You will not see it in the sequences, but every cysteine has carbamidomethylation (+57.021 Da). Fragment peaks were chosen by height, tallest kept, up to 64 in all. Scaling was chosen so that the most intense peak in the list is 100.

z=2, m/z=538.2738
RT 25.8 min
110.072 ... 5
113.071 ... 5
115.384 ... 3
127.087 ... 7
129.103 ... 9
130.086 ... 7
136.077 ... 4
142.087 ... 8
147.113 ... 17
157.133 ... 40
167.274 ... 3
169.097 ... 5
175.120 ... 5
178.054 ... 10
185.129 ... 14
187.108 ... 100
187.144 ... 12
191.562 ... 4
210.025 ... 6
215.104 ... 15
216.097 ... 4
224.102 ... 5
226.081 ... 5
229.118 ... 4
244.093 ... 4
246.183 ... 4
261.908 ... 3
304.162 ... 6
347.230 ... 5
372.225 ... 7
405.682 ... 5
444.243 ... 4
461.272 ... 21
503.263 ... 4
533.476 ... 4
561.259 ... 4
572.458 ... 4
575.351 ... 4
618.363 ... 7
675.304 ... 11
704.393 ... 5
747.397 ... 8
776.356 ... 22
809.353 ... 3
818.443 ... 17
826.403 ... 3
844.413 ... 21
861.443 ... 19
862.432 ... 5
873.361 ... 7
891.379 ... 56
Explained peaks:
y1 +K	147.113
y2 +V	246.183
y3 +T	347.230
y4 +N	461.272
y5 +R[Deamidated]	618.363
y6 +E	747.397
y7 +N	861.443
b2 +DV	215.104
y1-H2O	129.103
y1-NH3	130.086
y4-NH3	444.243
y7-NH3	844.413
a2	187.108
internal NT	216.097
internal NE-H2O	226.081
internal NE	244.093
Assignment: DVNER[Deamidated]NTVK
Estimated probability: 90%
Other candidates: none
Modifications: citrullination on R5; Mass error: +2.3 ppm; Backbone bonds with an ion: 7 of 8; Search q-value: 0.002; Taxon: Homo sapiens

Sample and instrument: Proteins were digested with trypsin. These are HCD spectra acquired on Q Exactive.